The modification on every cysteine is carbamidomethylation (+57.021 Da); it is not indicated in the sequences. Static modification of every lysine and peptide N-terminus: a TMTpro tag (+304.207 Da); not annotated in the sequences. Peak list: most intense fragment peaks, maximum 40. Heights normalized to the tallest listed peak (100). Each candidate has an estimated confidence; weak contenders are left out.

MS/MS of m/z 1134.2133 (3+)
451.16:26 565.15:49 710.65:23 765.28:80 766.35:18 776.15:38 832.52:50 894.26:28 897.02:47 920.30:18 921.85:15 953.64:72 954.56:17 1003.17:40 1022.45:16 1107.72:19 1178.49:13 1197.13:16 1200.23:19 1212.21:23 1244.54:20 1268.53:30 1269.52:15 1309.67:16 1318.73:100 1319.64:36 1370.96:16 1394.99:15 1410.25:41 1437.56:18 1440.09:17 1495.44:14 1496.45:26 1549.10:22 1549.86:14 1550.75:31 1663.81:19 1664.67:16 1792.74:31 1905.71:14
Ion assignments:
m/z 451.16: y3
m/z 565.15: y4
m/z 765.28: y6
m/z 894.26: y7
m/z 1022.45: y8
m/z 1268.53: y10
m/z 1495.44: y12
m/z 920.30: b5
m/z 1178.49: b7
m/z 1437.56: b10
m/z 1550.75: b11
m/z 776.15: b11++
m/z 1663.81: b12
m/z 832.52: b12++
m/z 1792.74: b13
m/z 897.02: b13++
m/z 1905.71: b14
m/z 953.64: b14++
m/z 1003.17: b15++
m/z 1318.73: b20++
m/z 1549.10: b24++
m/z 1309.67: b20-H2O++
m/z 766.35: y6 iso1
m/z 1269.52: y10 iso1
m/z 1664.67: b12 iso1
Candidate: DLCQVEESTALLELVQDMQESINM[Oxidation]ER
Reliability: 99%
Chemical formula: C134[13C]7H235N35[15N]2O53S3
Calculated monoisotopic mass: 3399.6169 Da
Precursor error: +0.4 ppm
Cleavages seen: 15 of 25
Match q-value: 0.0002
Source protein: Rod cGMP-specific 3',5'-cyclic phosphodiesterase subunit beta (PDE6B, P35913)
Location: 49-74
Observed mass: 3399.618 Da
Stretches of unproven order: D1-V5, S8-A10, D17-M18, S21-I22, E25-R26

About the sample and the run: The sample was obtained from Homo sapiens. Experimental condition: material: retina (macular punch inferior to fovea); mixed in multiplex: post-mortem interval 12 h and 18 h, 7 donors; fraction: high pH fraction 24% acetonitrile. Proteins were cut into peptides with trypsin. Fragmentation by CID; spectra measured on Orbitrap Eclipse. Low-resolution MS/MS; allow 0.5 m/z on fragment masses.